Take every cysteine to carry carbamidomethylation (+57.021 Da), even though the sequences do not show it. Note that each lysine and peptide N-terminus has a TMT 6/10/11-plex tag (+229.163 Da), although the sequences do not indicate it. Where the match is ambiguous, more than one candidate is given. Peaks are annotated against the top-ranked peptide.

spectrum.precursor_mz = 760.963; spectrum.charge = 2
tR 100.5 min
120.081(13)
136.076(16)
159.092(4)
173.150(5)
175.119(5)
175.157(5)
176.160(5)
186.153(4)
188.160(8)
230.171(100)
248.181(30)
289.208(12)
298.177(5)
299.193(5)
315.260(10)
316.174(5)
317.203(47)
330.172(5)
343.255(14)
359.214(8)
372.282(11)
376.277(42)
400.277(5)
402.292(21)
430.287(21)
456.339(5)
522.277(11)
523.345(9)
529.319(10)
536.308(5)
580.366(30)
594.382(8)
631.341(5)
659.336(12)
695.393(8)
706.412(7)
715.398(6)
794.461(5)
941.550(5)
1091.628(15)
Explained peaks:
m/z 376.277: y1 +K
m/z 523.345: y2 +F
m/z 580.366: y3 +G
m/z 695.393: y4 +D
m/z 794.461: y5 +V
m/z 1091.628: y8 +PSL
m/z 317.203: b1 +S
m/z 430.287: b2 +I
m/z 941.550: b7
m/z 289.208: a1
m/z 402.292: a2
m/z 298.177: internal IPS
m/z 120.081: immonium F
m/z 230.171: whole tag
Shortlist: {"SIPSLVDGFK": "high"}
PTMs: only the fixed ones; Chemical formula: C65[13C]8H119N13[15N]2O19; Explained intensity: 61%; Cleavages seen: 7 of 9; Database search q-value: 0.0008; Protein: DNA topoisomerase 2-beta (Top2b, Q64511); Order not fixed by the main ion series: P3-L5

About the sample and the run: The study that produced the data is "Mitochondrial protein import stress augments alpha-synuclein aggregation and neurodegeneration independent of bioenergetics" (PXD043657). The sample derives from Mus musculus. Conditions of this sample: material: spinal cord, Triton X-100 insoluble fraction; extract: 0.5% Triton X-100 insoluble fraction. Peptides were produced with trypsin as the protease. Analysis was carried out on Orbitrap Fusion Lumos.